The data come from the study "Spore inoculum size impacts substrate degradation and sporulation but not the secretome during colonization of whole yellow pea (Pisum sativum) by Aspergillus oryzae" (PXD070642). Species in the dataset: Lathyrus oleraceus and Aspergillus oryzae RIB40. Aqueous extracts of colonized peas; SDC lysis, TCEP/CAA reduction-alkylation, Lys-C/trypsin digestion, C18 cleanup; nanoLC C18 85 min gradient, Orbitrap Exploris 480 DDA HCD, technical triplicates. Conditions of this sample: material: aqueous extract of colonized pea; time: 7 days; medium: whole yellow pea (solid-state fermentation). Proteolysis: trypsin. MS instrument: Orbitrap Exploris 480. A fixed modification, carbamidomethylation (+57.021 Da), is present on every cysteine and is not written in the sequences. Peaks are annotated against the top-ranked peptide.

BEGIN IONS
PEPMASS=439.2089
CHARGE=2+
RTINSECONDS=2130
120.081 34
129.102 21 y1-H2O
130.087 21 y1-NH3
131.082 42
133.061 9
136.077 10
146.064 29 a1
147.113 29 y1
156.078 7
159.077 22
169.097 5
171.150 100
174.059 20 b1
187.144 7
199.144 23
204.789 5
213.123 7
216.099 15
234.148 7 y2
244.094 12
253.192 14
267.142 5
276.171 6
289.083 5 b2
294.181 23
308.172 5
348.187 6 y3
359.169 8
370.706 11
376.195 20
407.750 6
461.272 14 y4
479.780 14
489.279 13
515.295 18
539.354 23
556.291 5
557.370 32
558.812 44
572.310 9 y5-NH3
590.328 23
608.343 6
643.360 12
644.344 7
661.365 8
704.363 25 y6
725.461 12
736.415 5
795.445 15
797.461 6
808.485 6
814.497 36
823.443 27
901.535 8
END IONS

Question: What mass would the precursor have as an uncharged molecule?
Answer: Neutral mass: 876.403 Da; formula: (m/z − 1.00728) × 2.

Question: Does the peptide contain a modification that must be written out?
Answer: Yes; acetylation on the N-terminus.

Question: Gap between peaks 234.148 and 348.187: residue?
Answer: The spacing comes out at 114.039. That corresponds to asparagine (N), residue mass 114.043.

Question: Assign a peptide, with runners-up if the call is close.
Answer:
1. (ac)-MDQLNSK | 0.99

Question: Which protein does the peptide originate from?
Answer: DNA, SC005 (AO090005000241, Q2USY4, Aspergillus oryzae), residues 1 to 7.

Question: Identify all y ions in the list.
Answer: y1, y2, y3, y4 and y6.

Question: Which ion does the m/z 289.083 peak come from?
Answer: Peak at m/z 289.083, assigned b2: the first 2 residues (MD), charge 1+.